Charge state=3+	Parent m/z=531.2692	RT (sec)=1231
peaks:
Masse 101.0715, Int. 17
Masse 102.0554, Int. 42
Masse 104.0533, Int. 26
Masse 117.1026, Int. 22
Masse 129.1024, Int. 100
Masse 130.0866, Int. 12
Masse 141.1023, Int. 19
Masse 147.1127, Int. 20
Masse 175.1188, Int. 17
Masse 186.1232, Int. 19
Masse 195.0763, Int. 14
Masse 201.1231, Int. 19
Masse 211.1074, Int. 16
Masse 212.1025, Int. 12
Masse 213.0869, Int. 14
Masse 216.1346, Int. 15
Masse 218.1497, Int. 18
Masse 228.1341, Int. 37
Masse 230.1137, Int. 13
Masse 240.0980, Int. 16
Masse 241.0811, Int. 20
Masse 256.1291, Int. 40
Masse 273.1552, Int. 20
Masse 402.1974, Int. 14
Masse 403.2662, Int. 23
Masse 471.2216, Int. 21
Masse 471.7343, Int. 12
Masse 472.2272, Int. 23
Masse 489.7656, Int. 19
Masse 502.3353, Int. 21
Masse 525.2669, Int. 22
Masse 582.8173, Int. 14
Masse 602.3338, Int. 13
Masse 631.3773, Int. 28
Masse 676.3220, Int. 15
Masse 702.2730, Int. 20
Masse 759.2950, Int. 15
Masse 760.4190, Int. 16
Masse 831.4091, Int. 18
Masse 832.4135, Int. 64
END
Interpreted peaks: a1 (101.0715), immonium E (102.0554), immonium M (104.0533), y1-H2O (129.1024), y1-NH3 (130.0866), y1 (147.1127), y2-NH3 (201.1231), y2 (218.1497), a2 (230.1137), b2-H2O (240.0980), b2-NH3 (241.0811), y3 (403.2662), y4 (502.3353), prec-H2O³⁺ (525.2669), y10²⁺ (602.3338), y5 (631.3773), b6-NH3 (702.2730), y6 (760.4190)
Peptide call: QEMSKDLEEVK[Carbamidomethyl]AK
Estimated probability: 90%
Next best: none
PTMs: carbamidomethylation on K11
Chemical formula: C66H114N18O25S
Monoisotopic mass: 1590.7923 Da
Precursor error: -4.1 ppm
Cleavages seen: 7 of 12
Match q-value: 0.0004
From protein: Apolipoprotein A-I (APOA1, P02647)
Residues: 108-120
Order not shown by the fragments: Q1-M3, S4-L7

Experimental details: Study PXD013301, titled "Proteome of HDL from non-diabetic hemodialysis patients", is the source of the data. Source organism: Homo sapiens. Sample details: material: HDL from plasma; clinical group: healthy control (potential kidney donor). Protease for the digest: trypsin. The data come from Q Exactive.